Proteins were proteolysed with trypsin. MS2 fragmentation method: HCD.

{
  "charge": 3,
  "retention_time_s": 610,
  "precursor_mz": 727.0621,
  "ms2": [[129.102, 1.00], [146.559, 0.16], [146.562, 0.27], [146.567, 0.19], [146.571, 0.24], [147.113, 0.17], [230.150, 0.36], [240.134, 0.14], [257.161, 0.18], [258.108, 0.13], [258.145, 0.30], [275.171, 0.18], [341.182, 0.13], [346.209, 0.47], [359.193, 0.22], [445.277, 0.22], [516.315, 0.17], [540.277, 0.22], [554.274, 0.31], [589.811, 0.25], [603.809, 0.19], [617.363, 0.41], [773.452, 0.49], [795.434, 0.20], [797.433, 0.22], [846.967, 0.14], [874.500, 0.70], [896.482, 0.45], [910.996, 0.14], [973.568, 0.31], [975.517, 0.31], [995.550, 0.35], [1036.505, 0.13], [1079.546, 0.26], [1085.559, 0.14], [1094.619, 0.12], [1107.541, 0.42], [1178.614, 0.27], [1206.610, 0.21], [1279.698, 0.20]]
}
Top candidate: no peptide assigned
Measured neutral mass: 2178.164 Da